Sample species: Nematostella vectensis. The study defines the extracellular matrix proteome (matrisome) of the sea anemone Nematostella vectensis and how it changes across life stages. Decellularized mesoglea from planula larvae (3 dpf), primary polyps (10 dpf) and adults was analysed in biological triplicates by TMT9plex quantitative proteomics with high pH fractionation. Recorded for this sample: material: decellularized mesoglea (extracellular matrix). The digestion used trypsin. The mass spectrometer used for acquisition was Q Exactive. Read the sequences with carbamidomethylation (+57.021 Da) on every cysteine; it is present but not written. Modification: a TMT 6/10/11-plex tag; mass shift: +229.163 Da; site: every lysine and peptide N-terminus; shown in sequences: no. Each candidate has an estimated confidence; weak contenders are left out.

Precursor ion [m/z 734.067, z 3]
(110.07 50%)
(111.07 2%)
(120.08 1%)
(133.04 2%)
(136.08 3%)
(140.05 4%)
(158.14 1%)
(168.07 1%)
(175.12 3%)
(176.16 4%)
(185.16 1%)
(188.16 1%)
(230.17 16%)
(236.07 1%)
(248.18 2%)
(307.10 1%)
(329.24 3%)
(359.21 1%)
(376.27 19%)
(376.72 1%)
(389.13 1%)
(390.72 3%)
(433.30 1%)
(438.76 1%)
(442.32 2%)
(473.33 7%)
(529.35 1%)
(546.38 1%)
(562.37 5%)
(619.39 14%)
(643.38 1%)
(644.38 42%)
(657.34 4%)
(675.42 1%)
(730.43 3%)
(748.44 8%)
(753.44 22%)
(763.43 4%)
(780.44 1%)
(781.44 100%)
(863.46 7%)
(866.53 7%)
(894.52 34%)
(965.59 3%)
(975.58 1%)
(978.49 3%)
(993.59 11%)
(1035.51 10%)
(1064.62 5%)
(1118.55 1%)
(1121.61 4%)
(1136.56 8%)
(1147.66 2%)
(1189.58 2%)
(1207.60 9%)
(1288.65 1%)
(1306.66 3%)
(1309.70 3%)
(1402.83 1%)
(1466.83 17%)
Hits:
- VISDHLVATGDDEGSVK | 0.99
Modified residues: only the fixed ones
Intensity explained: 85%
Backbone bonds with an ion: 15 of 16
Protein: WD repeat-containing protein 55 homolog (NEMVEDRAFT_v1g160909, A7RNE8)
Fragment annotation: 376.27: y1 | 562.37: y3 | 619.39: y4 | 748.44: y5 | 863.46: y6 | 978.49: y7 | 1035.51: y8 | 1136.56: y9 | 1207.60: y10 | 1306.66: y11 | 329.24: b1 | 442.32: b2 | 529.35: b3 | 644.38: b4 | 781.44: b5 | 894.52: b6 | 993.59: b7 | 1064.62: b8 | 730.43: y5-H2O | 1118.55: y9-H2O | 1189.58: y10-H2O | 1288.65: y11-H2O | 763.43: b5-H2O | 438.76: b6-H2O(2+) | 975.58: b7-H2O | 1147.66: b9-H2O | 753.44: a5 | 866.53: a6 | 965.59: a7 | 389.13: TGDD internal | 110.07: imm. H | 230.17: tag ion | 111.07: imm. H iso1